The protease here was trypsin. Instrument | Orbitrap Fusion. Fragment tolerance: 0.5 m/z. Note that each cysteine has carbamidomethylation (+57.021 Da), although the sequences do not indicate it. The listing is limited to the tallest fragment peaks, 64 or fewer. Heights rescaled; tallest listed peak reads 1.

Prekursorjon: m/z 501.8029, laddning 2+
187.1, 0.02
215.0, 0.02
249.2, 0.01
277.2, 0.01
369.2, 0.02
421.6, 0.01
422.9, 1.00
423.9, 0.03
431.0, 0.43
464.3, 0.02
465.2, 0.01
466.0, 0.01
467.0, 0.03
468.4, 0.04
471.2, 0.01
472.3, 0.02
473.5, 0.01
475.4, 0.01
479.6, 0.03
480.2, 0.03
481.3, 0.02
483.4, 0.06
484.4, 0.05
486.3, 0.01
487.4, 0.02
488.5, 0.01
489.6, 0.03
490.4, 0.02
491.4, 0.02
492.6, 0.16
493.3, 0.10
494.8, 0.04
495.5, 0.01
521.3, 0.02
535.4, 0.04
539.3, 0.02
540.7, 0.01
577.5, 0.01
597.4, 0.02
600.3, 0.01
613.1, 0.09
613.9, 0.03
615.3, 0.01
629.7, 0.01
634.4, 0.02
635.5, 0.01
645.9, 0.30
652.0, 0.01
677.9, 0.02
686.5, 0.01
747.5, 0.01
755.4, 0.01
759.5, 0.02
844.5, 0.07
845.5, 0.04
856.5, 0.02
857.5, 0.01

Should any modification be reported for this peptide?
No, none.

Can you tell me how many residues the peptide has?
Peptide length = 10 residues.

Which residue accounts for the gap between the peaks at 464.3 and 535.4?
gap=71.1; residue=alanine (A); residue mass=71.0

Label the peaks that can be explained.
y4: 464.3
y5: 535.4
y6: 634.4
y8: 844.5
y8^2: 422.9
b4: 369.2
b5: 468.4
b6: 539.3
b9: 856.5
prec-H2O^2: 492.6
y4 M+1: 465.2
y8 M+1: 845.5
b9 M+1: 857.5

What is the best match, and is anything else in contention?
GTPLVAFGLK
Confidence: 99%